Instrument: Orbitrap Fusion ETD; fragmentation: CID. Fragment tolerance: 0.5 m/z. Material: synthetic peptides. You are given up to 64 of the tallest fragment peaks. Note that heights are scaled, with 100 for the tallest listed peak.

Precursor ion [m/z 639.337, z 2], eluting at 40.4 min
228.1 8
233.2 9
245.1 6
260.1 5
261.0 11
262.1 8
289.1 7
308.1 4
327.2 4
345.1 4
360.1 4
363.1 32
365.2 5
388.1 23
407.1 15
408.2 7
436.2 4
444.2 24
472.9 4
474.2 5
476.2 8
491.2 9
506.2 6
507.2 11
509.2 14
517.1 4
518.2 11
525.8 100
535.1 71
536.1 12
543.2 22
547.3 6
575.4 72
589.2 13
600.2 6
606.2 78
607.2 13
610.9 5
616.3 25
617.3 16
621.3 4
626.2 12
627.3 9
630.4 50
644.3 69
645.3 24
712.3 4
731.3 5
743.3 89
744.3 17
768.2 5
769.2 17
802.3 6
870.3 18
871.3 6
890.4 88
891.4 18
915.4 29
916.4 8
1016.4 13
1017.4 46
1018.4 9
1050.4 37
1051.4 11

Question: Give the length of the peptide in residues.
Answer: Number of residues: 12.

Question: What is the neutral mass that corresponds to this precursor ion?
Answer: First m/z − 1.00728, then × 2: 1276.659 Da.

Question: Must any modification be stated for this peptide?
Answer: Yes, it is modified: carbamidomethylation on C4.

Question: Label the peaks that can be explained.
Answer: 262.1 [y2 +SR], 363.1 [y3 +T], 476.2 [y4 +L], 547.3 [y5 +A], 644.3 [y6 +P], 743.3 [y7 +V], 890.4 [y8 +F], 1050.4 [y9 +C(+57.02)], 525.8 [y9(2+)], 575.4 [y10(2+) +V], 610.9 [y11(2+) +A], 228.1 [b3 +GAV], 388.1 [b4 +C(+57.02)], 535.1 [b5 +F], 731.3 [b7 +VP], 802.3 [b8 +A], 915.4 [b9 +L], 1016.4 [b10 +T], 245.1 [y2-17], 345.1 [y3-18], 517.1 [b5-18], 616.3 [b6-18], 360.1 [a4], 507.2 [a5], 630.4 [p-18(2+)], 536.1 [b5 13C], 645.3 [y6 13C], 744.3 [y7 13C], 891.4 [y8 13C], 916.4 [b9 13C], 1051.4 [y9 13C]

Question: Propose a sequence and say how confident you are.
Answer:
* GAVC(+57.02)FVPALTSR	high

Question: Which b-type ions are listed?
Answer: b3, b4, b5, b7, b8, b9 and b10.